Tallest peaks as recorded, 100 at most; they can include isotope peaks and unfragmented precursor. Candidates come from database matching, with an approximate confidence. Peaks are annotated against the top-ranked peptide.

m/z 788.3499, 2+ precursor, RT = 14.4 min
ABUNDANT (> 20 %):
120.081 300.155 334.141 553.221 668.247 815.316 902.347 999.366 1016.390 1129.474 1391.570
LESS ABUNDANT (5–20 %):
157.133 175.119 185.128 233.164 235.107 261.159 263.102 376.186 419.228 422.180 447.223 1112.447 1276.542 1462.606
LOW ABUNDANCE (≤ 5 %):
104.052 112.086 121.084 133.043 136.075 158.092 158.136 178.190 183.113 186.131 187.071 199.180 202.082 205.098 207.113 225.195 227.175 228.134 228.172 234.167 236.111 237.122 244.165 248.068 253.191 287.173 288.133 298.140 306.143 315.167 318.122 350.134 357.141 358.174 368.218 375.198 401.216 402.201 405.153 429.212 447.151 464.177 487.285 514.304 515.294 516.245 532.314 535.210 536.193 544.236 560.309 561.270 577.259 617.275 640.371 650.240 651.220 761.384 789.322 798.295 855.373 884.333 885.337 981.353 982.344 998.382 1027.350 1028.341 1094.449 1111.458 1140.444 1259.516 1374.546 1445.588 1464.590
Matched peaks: 175.119 = y1, 422.180 = y3, 553.221 = y4, 668.247 = y5, 815.316 = y6, 902.347 = y7, 1016.390 = y8, 1129.474 = y9, 1276.542 = y10, 1391.570 = y11, 1462.606 = y12, 185.128 = b2, 300.155 = b3, 447.223 = b4, 560.309 = b5, 761.384 = b7, 158.092 = y1-NH3, 318.122 = y2-NH3, 405.153 = y3-NH3, 535.210 = y4-H2O, 536.193 = y4-NH3, 650.240 = y5-H2O, 651.220 = y5-NH3, 798.295 = y6-NH3, 884.333 = y7-H2O, 998.382 = y8-H2O, 999.366 = y8-NH3, 1111.458 = y9-H2O, 1112.447 = y9-NH3, 1259.516 = y10-NH3, 1374.546 = y11-NH3, 1445.588 = y12-NH3, 429.212 = b4-H2O, 157.133 = a2, 419.228 = a4, 532.314 = a5, 187.071 = int(AD), 202.082 = int(NS), 207.113 = int(SF-CO), 228.134 = int(LN), 233.164 = int(FL-CO), 235.107 = int(SF), 248.068 = int(SC[+57.0215]), 261.159 = int(FL), 263.102 = int(DF), 315.167 = int(LNS), 334.141 = int(ADF), 350.134 = int(SFD), 376.186 = int(DFL), 464.177 = int(NSFD), 104.052 = M immonium, 112.086 = R-NH3 immonium, 120.081 = F immonium, 133.043 = C(cam) immonium, 121.084 = F immonium 13C, 158.136 = a2 13C, 186.131 = b2 13C, 234.167 = int(FL-CO) 13C, 236.111 = int(SF) 13C, 885.337 = y7-H2O 13C
Likeliest peptide: IADFLNSFDMSC[+57.0215]R (prob. 0.99)
Formula: C67H102N18O22S2
Calculated monoisotopic mass: 1574.6857 Da
Mass error: -0.3 ppm
Explained intensity: 92%
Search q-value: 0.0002
Observed mass: 1574.685 Da
Order taken from the database: S11-C12

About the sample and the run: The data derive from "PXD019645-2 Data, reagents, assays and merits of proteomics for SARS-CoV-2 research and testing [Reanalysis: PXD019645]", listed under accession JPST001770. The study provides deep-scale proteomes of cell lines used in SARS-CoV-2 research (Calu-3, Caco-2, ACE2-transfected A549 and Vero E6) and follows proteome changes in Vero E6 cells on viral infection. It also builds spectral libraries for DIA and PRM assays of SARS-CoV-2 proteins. The enzyme used for digestion was trypsin. What were the spectra measured on? Orbitrap Fusion Lumos.